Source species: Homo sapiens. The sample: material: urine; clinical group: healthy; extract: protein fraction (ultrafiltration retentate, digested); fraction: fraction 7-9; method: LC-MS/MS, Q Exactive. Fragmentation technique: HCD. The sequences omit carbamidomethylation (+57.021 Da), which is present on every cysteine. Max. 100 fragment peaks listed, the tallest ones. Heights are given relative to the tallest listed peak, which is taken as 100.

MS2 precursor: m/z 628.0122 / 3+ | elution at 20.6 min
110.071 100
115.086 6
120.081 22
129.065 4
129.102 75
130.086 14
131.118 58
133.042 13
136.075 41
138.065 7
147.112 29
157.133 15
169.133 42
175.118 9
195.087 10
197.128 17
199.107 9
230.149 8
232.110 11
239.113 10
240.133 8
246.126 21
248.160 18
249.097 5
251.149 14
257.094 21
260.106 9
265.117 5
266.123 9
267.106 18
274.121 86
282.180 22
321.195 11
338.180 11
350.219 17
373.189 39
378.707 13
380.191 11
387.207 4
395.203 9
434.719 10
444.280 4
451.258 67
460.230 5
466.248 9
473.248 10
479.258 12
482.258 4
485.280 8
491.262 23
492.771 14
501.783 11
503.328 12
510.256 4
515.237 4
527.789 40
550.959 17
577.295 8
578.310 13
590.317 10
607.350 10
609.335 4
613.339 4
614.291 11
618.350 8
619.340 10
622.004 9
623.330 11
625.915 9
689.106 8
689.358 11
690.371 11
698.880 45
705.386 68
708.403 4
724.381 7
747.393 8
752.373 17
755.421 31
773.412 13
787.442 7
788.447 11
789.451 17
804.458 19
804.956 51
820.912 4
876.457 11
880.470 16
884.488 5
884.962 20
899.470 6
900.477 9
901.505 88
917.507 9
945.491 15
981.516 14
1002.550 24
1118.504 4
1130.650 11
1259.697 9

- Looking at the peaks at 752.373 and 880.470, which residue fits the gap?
  With a residue mass of 128.095, lysine (K) matches the gap of 128.097.

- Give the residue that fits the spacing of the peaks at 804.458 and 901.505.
  The observed gap, 97.047, agrees with the residue mass of proline (P), 97.053.

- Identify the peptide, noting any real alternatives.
  LCVLHEKTPVSDRVTK (99%)

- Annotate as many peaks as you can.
  110.071 Imm-H, 901.505 y8, 274.121 b2, 129.102 y1-H2O, 705.386 y6, 451.258 y8^2, 804.956 y14^2, 698.880 y12^2, 169.133 internal PV-CO, 373.189 b3, 755.421 y13^2, 147.112 y1, 1002.550 y9, 491.262 b8^2, 246.126 a2, 884.962 y15^2, 804.458 y7, 267.106 internal HE, 248.160 y2, 197.128 internal PV, 350.219 internal VLH, 752.373 b6, 880.470 b7, 251.149 internal LH, 130.086 y1-NH3, 492.771 y9-H2O^2, 981.516 b8, 133.042 Imm-C(cam), 503.328 y4, 479.258 internal VLHE, 1130.650 y10, 623.330 b5, 232.110 internal CV-CO, 876.457 y15-NH3^2, 501.783 y9^2, 380.191 internal LHE, 690.371 y12-NH3^2, 590.317 y15^3, 239.113 internal HE-CO, 260.106 internal CV, 199.107 internal TP, 1259.697 y11, 395.203 internal HEK, 622.004 parent-H2O^3, 230.149 y2-H2O, 618.350 y5, 724.381 a6, 884.488 y8-NH3, 249.097 internal HE-H2O, 482.258 b8-H2O^2